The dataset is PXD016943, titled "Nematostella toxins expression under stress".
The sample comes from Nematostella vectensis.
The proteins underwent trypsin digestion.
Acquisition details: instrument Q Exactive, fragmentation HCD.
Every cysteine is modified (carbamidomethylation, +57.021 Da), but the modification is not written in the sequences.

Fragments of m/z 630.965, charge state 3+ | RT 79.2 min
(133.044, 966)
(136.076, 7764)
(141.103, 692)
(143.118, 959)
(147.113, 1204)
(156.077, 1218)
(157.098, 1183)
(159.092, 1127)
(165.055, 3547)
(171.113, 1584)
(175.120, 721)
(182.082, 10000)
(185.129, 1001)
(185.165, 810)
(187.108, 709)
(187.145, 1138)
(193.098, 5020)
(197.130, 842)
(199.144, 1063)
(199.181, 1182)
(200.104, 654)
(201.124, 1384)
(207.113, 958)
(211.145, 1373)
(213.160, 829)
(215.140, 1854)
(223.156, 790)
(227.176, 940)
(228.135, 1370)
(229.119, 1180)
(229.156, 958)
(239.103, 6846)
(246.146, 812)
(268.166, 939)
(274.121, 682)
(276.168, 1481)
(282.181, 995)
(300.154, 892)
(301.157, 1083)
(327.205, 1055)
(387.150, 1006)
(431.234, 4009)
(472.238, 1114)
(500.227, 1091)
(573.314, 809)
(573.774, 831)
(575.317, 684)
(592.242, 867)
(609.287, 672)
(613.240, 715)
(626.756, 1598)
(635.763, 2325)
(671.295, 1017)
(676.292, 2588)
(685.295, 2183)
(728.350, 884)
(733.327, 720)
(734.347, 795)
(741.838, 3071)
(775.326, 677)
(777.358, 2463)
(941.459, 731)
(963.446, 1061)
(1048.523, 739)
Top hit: CGNKNEDLDHSVLAVGY
Estimated probability: 0.90
Modified residues: only the fixed ones | Chemical formula: C79H123N23O29S | Calculated monoisotopic mass: 1889.8578 Da | Share of listed intensity explained: 51% | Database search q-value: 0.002 | Protein: Counting factor associated protein D (NEMVEDRAFT_v1g185623, A7S4P4) | Neutral mass: 1889.873 Da | Cleavage: one end was not made by the enzyme
Marked peaks: 182.082 [y1]; 239.103 [y2]; 592.242 [b10^2+]; 635.763 [b11^2+]; 685.295 [b12^2+]; 741.838 [b13^2+]; 777.358 [b14^2+]; 626.756 [b11-18^2+]; 676.292 [b12-18^2+]; 733.327 [b13-17^2+]; 133.044 [a1]; 143.118 [int AV-28]; 157.098 [int VG]; 171.113 [int AV]; 185.129 [int LA]; 185.165 [int VL-28]; 187.108 [int SV]; 201.124 [int DL-28]; 213.160 [int VL]; 228.135 [int AVG]; 229.119 [int DL]; 136.076 [immonium Y]